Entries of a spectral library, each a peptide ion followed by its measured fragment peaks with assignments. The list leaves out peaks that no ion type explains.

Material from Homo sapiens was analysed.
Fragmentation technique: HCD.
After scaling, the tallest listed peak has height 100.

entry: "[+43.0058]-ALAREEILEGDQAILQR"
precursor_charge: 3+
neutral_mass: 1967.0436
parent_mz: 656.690
mz_values: [175.120, 199.182, 215.140, 227.176, 243.136, 286.152, 303.179, 399.237, 416.265, 528.281, 529.349, 584.321, 600.386, 685.368, 711.424, 713.362, 728.453, 798.447, 826.449, 843.474, 900.494, 939.534, 1029.540, 1068.573, 1240.633]
intensity_values: [62, 17, 49, 7, 18, 17, 33, 17, 100, 21, 69, 6, 81, 7, 35, 86, 41, 7, 73, 8, 59, 33, 26, 24, 7]
ion: ["y1", "internal IL-CO", "internal EI-CO", "internal IL", "internal EI", "y2-NH3", "y2", "y3-NH3", "y3", "internal REEI", "y4", "b5", "y5", "a6", "y6-NH3", "b6", "y6", "a7", "b7", "y7", "y8", "b8", "y9", "b9", "b11"]
ID confidence: 99%

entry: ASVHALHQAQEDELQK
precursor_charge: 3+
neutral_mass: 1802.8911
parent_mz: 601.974
mz_values: [110.072, 129.103, 130.087, 131.083, 147.114, 159.078, 181.109, 200.104, 209.105, 237.137, 240.136, 242.151, 245.078, 251.151, 257.162, 258.146, 266.126, 275.173, 308.174, 322.190, 356.110, 358.163, 367.210, 374.124, 388.258, 395.205, 438.248, 459.248, 466.246, 499.290, 517.302, 561.319, 579.328, 632.326, 688.397, 698.372, 716.390, 761.372, 872.404, 889.428, 960.472, 1071.499]
intensity_values: [100, 73, 36, 7, 52, 9, 6, 13, 37, 27, 52, 14, 16, 28, 15, 53, 17, 35, 12, 40, 13, 8, 31, 9, 34, 34, 10, 10, 36, 9, 55, 10, 34, 31, 38, 16, 33, 45, 38, 15, 62, 29]
ion: ["Imm-H", "y1-H2O", "y1-NH3", "a2", "y1", "b2", "internal HA-CO", "internal QA", "internal HA", "internal VH", "b3-H2O", "internal LQ", "internal ED", "internal LH", "y2-H2O", "b3", "internal HQ", "y2", "internal VHA", "internal HAL", "internal EDE-H2O", "internal DEL", "a4", "internal EDE", "y3", "b4", "a5", "internal HALH", "b5", "y4-H2O", "y4", "b6-H2O", "b6", "y5", "a7", "b7-H2O", "b7", "y6", "y7-NH3", "y7", "y8", "y9-NH3"]
ID confidence: 99%

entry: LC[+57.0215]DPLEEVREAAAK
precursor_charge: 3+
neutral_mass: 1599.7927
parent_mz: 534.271
mz_values: [129.102, 130.086, 133.043, 147.113, 200.139, 201.123, 218.150, 246.127, 274.122, 289.188, 326.171, 340.187, 360.225, 372.721, 389.149, 558.306, 606.833, 645.368, 664.346, 744.369, 873.479]
intensity_values: [39, 26, 10, 46, 6, 11, 22, 18, 20, 7, 11, 7, 7, 6, 8, 14, 100, 7, 18, 10, 24]
ion: ["y1-H2O", "y1-NH3", "Imm-C(cam)", "y1", "y2-H2O", "y2-NH3", "y2", "a2", "b2", "y3", "internal DPL", "internal PLE", "y4", "y7²⁺", "b3", "y10²⁺", "y11²⁺", "y6", "y12²⁺", "y13²⁺", "y8"]
ID confidence: 99%